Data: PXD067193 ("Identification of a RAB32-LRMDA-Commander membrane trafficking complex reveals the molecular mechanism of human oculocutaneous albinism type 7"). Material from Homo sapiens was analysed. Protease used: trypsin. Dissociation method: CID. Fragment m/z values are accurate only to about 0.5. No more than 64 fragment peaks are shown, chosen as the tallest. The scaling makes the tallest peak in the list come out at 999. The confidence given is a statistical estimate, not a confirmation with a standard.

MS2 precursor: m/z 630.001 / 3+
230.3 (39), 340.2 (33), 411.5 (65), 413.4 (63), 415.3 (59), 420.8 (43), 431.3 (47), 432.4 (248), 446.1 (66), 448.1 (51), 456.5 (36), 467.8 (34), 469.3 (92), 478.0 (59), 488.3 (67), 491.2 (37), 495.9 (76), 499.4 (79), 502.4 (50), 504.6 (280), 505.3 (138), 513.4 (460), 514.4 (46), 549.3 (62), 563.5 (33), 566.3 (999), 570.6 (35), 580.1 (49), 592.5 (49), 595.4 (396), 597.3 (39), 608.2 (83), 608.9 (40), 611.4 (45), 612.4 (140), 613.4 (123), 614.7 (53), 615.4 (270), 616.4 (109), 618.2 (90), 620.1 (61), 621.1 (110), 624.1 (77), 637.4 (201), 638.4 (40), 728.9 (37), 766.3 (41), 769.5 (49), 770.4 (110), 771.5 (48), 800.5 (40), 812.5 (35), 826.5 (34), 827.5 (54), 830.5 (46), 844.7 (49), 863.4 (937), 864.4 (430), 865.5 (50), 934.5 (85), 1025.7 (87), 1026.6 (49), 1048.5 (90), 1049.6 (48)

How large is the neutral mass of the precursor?
1886.981 Da, obtained as 3 × (m/z − 1.00728).

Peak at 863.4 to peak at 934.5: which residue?
The step is 71.1; alanine (A) has residue mass 71.0 and matches it.

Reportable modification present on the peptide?
Yes, this peptide has a TMT 6/10/11-plex tag on K4.

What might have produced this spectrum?
LSGK(tmt)PQNAPEGYQNR (confident, 99%)

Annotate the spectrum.
863.4 [y7], 513.4 [b8^2], 864.4 [y7 iso1], 504.6 [b8-18^2 or b8-17^2], 615.4 [b4], 432.4 [y7^2], 637.4 [y5], 616.4 [b4 iso1], 1048.5 [y9], 1025.7 [b8], 934.5 [y8], 478.0 [b7^2], 844.7 [y13^2], 1026.6 [b8 iso1], 1049.6 [y9 iso1], 420.8 [b6^2], 766.3 [y6], 800.5 [b13^2], 638.4 [y5 iso1], 230.3 [a3], 467.8 [y8^2]

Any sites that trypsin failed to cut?
No missed cleavages.

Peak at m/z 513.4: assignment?
m/z 513.4: b8^2, the first 8 residues (LSGKPQNA), charge 2+.

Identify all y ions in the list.
y5, y6, y7, y8, y9 and y13.

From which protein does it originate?
Cell division cycle protein 20 homolog (CDC20, Q12834), residues 133 to 147.